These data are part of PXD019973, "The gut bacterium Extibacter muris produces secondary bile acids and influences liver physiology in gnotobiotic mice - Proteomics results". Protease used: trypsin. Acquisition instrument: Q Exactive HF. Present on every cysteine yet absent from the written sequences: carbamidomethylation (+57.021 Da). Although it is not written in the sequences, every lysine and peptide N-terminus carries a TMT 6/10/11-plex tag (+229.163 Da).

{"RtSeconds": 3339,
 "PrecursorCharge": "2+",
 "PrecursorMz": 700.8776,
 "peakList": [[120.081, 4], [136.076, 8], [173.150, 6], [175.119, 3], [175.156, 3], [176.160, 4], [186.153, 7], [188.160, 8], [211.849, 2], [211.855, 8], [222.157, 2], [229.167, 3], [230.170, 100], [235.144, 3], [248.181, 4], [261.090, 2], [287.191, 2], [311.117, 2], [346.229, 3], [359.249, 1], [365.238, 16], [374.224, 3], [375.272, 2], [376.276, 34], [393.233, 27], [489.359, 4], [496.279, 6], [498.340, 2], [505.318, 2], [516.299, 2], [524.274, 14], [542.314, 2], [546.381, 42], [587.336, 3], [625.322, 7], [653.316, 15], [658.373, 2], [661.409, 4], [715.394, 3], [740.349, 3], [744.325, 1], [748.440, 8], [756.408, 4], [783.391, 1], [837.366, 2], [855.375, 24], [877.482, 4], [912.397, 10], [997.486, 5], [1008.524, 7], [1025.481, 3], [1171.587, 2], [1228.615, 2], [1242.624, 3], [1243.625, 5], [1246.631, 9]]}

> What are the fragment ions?
376.276 -> y1 +K, 489.359 -> y2 +I, 546.381 -> y3 +G, 661.409 -> y4 +D, 748.440 -> y5 +S, 877.482 -> y6 +E, 1008.524 -> y7 +M, 393.233 -> b1 +Y, 524.274 -> b2 +M, 653.316 -> b3 +E, 740.349 -> b4 +S, 855.375 -> b5 +D, 912.397 -> b6 +G, 1025.481 -> b7 +I, 359.249 -> y1-NH3, 837.366 -> b5-H2O, 365.238 -> a1, 496.279 -> a2, 625.322 -> a3, 997.486 -> a7, 261.090 -> ME internal, 136.076 -> Imm-Y, 230.170 -> intact tag

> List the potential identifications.
YMESDGIK
P(correct): 99%

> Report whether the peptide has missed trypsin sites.
None present.

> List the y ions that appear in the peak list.
y1, y2, y3, y4, y5, y6 and y7.

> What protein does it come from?
Carbamoyl-phosphate synthase [ammonia], mitochondrial (Cps1, Q8C196), residues 120 to 127.

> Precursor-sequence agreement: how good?
m/z (calc) = 700.8784; error = -1.2 ppm.